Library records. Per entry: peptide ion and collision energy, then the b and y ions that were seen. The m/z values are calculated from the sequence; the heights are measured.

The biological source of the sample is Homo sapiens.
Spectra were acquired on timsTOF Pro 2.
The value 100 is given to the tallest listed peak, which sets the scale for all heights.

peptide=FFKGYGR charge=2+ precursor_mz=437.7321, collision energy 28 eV
232.140 29 y2
395.204 19 y3
423.239 11 b3
452.225 95 y4
480.261 5 b4
580.320 100 y5
727.389 41 y6

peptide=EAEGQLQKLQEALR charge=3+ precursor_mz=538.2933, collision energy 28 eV
359.240 13 y3
429.264 32 y7++
488.283 32 y4
493.293 35 y8++
549.835 37 y9++
616.341 100 y5
642.375 49 y11++
706.896 13 y12++
729.425 88 y6
742.415 59 y13++
857.520 46 y7
884.447 17 b8
985.579 28 y8
1098.663 14 y9

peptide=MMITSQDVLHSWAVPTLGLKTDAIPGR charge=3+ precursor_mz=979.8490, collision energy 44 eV
263.088 10 b2
329.193 10 y3
376.172 35 b3
429.246 28 y8++
477.220 100 b4
485.788 11 y9++
513.314 43 y5
514.298 36 y10++
570.840 23 y11++
628.341 11 y6
669.891 71 y13++
729.389 48 y7
750.852 10 b13++
800.387 29 b14++
807.338 24 b7
847.983 24 y16++
857.484 14 y8
891.499 41 y17++
960.029 41 y18++
1016.571 26 y19++
1019.490 12 b9
1027.589 46 y10
1041.031 25 b19++
1066.105 42 y20++
1123.618 23 y21++
1187.647 65 y22++
1231.164 28 y23++
1243.581 23 b11
1281.687 31 y24++
1338.229 23 y25++
1338.774 26 y13
1429.660 21 b12
1437.842 10 y14
1500.697 31 b13
1508.880 24 y15
1599.766 10 b14

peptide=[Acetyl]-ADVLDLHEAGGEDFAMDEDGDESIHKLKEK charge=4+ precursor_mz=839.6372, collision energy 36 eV
276.155 56 y2
328.150 78 b3
391.748 35 y6++
404.250 33 y3
441.234 78 b4
503.746 55 b9++
517.334 11 y4
556.261 39 b5
556.327 100 y9++
613.841 17 y10++
625.288 31 b12++
642.351 30 y11++
645.429 79 y5
669.345 25 b6
699.865 48 y12++
756.336 79 b14++
764.386 42 y13++
782.488 48 y6
791.855 13 b15++
806.404 70 b7
821.900 73 y14++
857.375 49 b16++
887.420 56 y15++
914.888 52 b17++
922.938 66 y16++
935.447 12 b8
996.473 48 y17++
1006.484 34 b9
1053.986 37 y18++
1063.505 27 b10
1120.527 16 b11
1175.529 25 y21++
1249.570 55 b12
1275.569 13 y23++
1344.098 12 y24++
1364.596 63 b13
1398.722 26 y12
1511.665 38 b14